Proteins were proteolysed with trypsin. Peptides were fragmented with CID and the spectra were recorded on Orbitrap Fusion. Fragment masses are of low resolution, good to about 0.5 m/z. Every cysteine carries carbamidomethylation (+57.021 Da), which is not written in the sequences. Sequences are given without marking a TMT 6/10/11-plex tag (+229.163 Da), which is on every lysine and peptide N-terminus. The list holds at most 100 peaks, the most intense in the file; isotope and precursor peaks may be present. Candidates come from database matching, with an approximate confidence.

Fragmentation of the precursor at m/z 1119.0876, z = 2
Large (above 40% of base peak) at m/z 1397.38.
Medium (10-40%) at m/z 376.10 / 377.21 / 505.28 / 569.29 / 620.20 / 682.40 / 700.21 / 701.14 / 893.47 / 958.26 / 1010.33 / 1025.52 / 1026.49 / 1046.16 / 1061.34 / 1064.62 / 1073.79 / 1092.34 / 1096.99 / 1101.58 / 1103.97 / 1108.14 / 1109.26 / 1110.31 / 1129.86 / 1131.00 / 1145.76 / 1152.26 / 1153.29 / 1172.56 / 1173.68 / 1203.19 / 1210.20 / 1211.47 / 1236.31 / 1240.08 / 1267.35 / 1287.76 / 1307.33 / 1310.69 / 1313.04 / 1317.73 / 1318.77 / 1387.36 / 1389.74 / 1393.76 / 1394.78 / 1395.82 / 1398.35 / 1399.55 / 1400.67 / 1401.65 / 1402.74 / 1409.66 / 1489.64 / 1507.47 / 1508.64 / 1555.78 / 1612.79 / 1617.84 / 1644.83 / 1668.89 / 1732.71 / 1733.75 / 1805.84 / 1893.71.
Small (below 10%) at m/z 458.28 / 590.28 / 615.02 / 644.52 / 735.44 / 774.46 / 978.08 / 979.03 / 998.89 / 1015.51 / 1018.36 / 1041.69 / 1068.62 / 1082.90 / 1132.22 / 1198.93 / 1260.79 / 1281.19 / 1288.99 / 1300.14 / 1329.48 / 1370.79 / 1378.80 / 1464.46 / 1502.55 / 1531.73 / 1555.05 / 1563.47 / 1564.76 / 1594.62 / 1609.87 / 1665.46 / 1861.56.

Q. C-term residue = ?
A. K, that is, lysine.

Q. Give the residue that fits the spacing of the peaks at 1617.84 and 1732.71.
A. Taking the difference yields 114.87, in agreement with aspartate (D), residue mass 115.03.

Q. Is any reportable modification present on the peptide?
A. No, none.

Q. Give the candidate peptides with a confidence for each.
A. PNQISGTVFSELDDEK [almost certain]

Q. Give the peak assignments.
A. 376.10 y1, 505.28 y2, 569.29 b3, 620.20 y3, 682.40 b4, 735.44 y4, 1064.62 y7, 1110.31 p-H2O²⁺, 1211.47 y8, 1260.79 b10, 1310.69 y9, 1389.74 b11, 1555.78 y12, 1617.84 b13, 1668.89 y13, 1732.71 b14, 1733.75 b14 isotope